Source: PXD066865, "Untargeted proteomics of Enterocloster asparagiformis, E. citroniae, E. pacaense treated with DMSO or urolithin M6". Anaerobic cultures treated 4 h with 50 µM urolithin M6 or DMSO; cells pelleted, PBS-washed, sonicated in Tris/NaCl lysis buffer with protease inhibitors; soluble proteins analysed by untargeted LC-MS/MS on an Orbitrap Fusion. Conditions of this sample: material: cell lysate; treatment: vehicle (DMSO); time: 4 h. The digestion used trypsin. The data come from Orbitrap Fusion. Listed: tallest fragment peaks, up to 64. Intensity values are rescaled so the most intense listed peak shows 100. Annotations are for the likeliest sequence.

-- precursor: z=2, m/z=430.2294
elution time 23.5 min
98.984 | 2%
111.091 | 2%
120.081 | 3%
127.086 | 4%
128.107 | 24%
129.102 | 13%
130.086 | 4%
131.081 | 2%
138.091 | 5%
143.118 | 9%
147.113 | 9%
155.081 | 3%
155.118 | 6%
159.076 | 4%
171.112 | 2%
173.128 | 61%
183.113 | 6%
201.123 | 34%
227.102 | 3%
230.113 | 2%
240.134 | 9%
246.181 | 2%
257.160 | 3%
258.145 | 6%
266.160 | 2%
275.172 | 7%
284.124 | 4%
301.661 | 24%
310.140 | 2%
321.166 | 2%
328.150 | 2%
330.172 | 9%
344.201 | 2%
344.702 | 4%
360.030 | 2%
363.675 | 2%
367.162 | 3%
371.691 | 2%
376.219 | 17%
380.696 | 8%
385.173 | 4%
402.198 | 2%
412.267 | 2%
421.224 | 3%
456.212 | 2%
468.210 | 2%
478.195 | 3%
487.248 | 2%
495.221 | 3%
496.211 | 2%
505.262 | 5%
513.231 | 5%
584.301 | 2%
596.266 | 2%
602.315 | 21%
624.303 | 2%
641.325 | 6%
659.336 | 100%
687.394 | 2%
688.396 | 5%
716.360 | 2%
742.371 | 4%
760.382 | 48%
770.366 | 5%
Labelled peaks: 659.34 (y6), 173.13 (a2), 760.38 (y7), 201.12 (b2), 301.66 (y5++), 602.32 (y5), 376.22 (y3), 129.10 (y1-H2O), 240.13 (b3-H2O), 147.11 (y1), 330.17 (y6++), 380.70 (y7++), 275.17 (y2), 641.33 (y6-H2O), 183.11 (b2-H2O), 258.15 (b3), 505.26 (y4), 385.17 (int(TGPE)), 742.37 (y7-H2O), 284.12 (int(GPE)), 159.08 (int(TG)), 130.09 (y1-NH3), 127.09 (int(GP-CO)), 155.08 (int(GP)), 421.22 (p-H2O++), 257.16 (y2-H2O), 227.10 (int(PE)), 310.14 (int(PET-H2O)), 230.11 (int(TQ)), 487.25 (y4-H2O), 371.69 (y7-H2O++), 456.21 (int(PETQ)), 131.08 (int(TG-CO)), 328.15 (int(PET)), 321.17 (y6-H2O++), 584.30 (y5-H2O)
Matches:
  VTGPETQK | 99%
Modified residues: none
Theoretical neutral mass: 858.4447 Da
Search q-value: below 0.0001